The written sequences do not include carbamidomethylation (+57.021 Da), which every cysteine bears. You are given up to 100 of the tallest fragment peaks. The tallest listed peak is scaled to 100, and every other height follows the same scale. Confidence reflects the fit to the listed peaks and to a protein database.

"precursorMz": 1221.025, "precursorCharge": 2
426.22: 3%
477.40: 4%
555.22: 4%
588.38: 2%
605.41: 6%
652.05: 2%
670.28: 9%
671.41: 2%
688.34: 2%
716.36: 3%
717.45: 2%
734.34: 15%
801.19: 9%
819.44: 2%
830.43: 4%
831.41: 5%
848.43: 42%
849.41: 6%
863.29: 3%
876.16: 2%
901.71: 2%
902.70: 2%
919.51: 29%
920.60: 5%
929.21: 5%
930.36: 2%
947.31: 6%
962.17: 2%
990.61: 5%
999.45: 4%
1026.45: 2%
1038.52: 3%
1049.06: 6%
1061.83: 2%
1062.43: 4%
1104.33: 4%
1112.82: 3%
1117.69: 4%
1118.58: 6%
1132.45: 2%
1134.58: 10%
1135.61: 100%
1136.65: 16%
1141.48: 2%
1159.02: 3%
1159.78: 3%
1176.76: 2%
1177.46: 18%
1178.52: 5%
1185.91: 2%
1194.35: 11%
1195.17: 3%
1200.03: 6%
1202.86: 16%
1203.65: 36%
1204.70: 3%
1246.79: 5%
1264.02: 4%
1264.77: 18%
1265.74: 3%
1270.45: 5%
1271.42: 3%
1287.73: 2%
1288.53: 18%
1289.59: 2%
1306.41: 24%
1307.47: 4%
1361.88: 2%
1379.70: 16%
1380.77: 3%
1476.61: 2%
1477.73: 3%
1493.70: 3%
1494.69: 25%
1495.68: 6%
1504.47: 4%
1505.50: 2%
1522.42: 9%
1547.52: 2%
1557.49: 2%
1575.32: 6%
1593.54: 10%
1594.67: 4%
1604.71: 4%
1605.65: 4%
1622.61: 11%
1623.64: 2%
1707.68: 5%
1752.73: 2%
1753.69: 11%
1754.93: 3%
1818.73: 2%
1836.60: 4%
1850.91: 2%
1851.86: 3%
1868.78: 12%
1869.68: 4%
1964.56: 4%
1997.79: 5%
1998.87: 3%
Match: ESQVEDMQDDEPLANEQNTSR[Label:13C(6)]
Conf.: very high
Alternative assignments: nothing close
Elemental formula: C89[13C]6H151N29O44S
Matched intensity: 56%
Backbone bonds with an ion: 10 of 20
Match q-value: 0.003
Protein match: Essential nuclear protein 1 (ENP1, P38333)
Neutral mass: 2440.035 Da
Fragment assignments:
| m/z | ion |
|---|---|
| 1038.52 | y9 |
| 1135.61 | y10 |
| 1264.77 | y11 |
| 1379.70 | y12 |
| 1494.69 | y13 |
| 1622.61 | y14 |
| 1753.69 | y15 |
| 1868.78 | y16 |
| 1997.79 | y17 |
| 999.45 | y17^2+ |
| 1049.06 | y18^2+ |
| 688.34 | b6 |
| 819.44 | b7 |
| 947.31 | b8 |
| 1062.43 | b9 |
| 1177.46 | b10 |
| 1306.41 | b11 |
| 1117.69 | y10-H2O |
| 1118.58 | y10-NH3 |
| 1477.73 | y13-NH3 |
| 1604.71 | y14-H2O |
| 1605.65 | y14-NH3 |
| 1851.86 | y16-NH3 |
| 426.22 | b4-H2O |
| 555.22 | b5-H2O |
| 670.28 | b6-H2O |
| 801.19 | b7-H2O |
| 1288.53 | b11-H2O |
| 919.51 | a8 |
| 1136.65 | y10 isotope |
| 1178.52 | b10 isotope |
| 1265.74 | y11 isotope |
| 1307.47 | b11 isotope |
| 1380.77 | y12 isotope |
| 1495.68 | y13 isotope |
| 1623.64 | y14 isotope |
| 1869.68 | y16 isotope |
| 1998.87 | y17 isotope |

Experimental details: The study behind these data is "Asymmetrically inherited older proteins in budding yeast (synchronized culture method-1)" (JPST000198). Organism of origin: Saccharomyces cerevisiae. The study looks for older proteins that are asymmetrically kept by budding yeast mother cells during division. Cells were synchronized in G1 with alpha-factor mating pheromone, then grown through one cycle while newly made proteins were labelled with a stable isotope amino acid. Mother and daughter cells were then separated and analysed in three datasets, each split into fractions. Sample conditions: material: daughter cells; treatment: alpha-factor synchronization; time: one cell cycle after G1 release; fraction: fraction 1. Cleavage enzyme: trypsin. The mass spectrometer was LTQ Orbitrap. MS2 resolution: low (0.5 m/z tolerance).